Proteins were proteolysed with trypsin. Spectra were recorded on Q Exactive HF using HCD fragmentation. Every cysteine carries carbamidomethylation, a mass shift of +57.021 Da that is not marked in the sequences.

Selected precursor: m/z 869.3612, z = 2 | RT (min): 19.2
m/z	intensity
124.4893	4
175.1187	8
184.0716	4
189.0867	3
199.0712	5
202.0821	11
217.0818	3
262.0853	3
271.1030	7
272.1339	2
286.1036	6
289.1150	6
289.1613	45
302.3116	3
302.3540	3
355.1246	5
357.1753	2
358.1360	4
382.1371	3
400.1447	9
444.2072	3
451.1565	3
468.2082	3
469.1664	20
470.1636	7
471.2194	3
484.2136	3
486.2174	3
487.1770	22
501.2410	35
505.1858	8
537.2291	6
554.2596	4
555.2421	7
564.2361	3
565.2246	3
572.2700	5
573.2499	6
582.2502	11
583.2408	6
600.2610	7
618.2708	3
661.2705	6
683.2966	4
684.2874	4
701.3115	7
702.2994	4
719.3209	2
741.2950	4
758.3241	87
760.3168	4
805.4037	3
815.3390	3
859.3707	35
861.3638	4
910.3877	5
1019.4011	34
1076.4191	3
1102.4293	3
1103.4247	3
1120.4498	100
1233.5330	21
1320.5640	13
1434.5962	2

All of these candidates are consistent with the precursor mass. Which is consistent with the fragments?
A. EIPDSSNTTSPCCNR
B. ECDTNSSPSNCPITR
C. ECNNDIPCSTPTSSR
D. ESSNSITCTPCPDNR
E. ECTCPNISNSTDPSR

Choice D (ESSNSITCTPCPDNR). Number of matched b and y ions: 2 for A, 1 for B, 1 for C, 15 for D and 2 for E.

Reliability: 99%
Labelled peaks: y1+ 175.1187 | int SN-H2O 184.0716 | a2+ 189.0867 | b2-H2O+ 199.0712 | int SN 202.0821 | b2+ 217.0818 | int TC 262.0853 | int SSN-H2O 271.1030 | y2-NH3+ 272.1339 | b3-H2O+ 286.1036 | int SSN 289.1150 | y2+ 289.1613 | b4-H2O+ 400.1447 | y4-NH3+ 484.2136 | b5-H2O+ 487.1770 | y4+ 501.2410 | b5+ 505.1858 | b6-H2O+ 600.2610 | b6+ 618.2708 | y5+ 661.2705 | b7-H2O+ 701.3115 | b7-NH3+ 702.2994 | b7+ 719.3209 | y6-NH3+ 741.2950 | y6+ 758.3241 | y7+ 859.3707 | y8+ 1019.4011 | y9-H2O+ 1102.4293 | y9-NH3+ 1103.4247 | y9+ 1120.4498 | y10+ 1233.5330 | y11+ 1320.5640 | y12+ 1434.5962